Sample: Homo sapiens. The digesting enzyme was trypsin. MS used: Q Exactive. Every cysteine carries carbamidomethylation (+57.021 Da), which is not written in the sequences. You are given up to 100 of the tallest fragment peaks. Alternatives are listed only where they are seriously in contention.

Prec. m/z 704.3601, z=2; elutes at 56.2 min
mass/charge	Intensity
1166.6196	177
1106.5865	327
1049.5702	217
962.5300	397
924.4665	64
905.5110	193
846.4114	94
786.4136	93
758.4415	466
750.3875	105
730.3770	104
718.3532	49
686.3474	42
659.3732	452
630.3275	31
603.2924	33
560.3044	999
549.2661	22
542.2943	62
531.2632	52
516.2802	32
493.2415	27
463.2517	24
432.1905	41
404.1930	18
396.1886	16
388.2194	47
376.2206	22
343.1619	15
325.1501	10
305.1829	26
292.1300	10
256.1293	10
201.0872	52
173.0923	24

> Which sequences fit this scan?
{"AETGSGFVVPSASAK": "99%"}

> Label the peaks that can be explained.
305.1829 -> y3; 376.2206 -> y4; 463.2517 -> y5; 560.3044 -> y6; 659.3732 -> y7; 758.4415 -> y8; 905.5110 -> y9; 962.5300 -> y10; 1049.5702 -> y11; 1106.5865 -> y12; 201.0872 -> b2; 542.2943 -> y6-H2O; 516.2802 -> y11-H2O 2+; 173.0923 -> a2; 256.1293 -> internal-PSA; 292.1300 -> internal-SGF; 343.1619 -> internal-PSAS